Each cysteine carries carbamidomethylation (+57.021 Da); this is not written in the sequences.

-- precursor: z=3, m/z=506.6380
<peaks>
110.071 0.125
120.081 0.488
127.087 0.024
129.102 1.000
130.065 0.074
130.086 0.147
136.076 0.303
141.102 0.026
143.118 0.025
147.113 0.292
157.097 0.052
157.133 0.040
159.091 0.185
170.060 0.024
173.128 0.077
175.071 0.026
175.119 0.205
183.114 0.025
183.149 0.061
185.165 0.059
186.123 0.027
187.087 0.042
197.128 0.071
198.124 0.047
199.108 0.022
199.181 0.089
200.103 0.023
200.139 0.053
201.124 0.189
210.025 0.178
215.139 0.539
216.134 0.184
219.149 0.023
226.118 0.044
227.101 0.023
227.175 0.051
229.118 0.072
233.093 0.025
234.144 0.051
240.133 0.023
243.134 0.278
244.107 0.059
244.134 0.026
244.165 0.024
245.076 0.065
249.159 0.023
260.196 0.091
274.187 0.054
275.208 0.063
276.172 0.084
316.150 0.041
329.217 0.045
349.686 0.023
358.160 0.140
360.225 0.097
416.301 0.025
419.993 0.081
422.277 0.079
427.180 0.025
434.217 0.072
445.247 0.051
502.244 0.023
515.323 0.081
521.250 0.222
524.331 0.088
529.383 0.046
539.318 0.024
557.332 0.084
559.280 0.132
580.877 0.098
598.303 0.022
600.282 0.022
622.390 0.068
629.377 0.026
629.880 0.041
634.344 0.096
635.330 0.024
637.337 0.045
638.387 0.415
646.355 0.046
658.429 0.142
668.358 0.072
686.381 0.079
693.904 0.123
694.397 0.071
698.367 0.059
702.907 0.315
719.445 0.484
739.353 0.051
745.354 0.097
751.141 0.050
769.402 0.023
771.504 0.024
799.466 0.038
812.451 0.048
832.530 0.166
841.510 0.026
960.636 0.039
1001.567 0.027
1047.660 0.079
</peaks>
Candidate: IEDLSKLPSIFKK
Reliability: 99%
Modified residues: none; Molecular formula: C71H120N16O20; Monoisotopic mass: 1516.8865 Da; Explained intensity: 62%; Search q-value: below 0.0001; Protein: Uncharacterized protein (100115937, A0A7M7GG25); Observed mass: 1516.892 Da
Peak labels:
y1-H2O+ 129.102
a2+ 215.139
immonium F 120.081
y6+ 719.445
y11++ 638.387
y12++ 702.907
y1+ 147.113
b2+ 243.134
internal LS 201.124
internal SK 216.134
y7+ 832.530
y1-NH3+ 130.086
b3+ 358.160
y12-H2O++ 693.904
y10++ 580.877
y6++ 360.225
y9++ 524.331
internal FK 276.172
y9-H2O++ 515.323
b6+ 686.381
y9+ 1047.660
y3+ 422.277
internal LS-CO 173.128
b6-H2O+ 668.358
internal DL 229.118
y12-NH3++ 694.397
y5+ 622.390
internal ED 245.076
y2+ 275.208
internal PSIF 445.247
internal SK-H2O 198.124
internal LSK 329.217
y11-NH3++ 629.880
internal DLS 316.150
y8+ 960.636
b7+ 799.466
y11-H2O++ 629.377
internal LS-H2O 183.114

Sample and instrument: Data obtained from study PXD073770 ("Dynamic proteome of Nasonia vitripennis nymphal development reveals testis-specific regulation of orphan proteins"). In terms of species, the sample is from Nasonia vitripennis. The protease used was trypsin. The instrument was Q Exactive HF.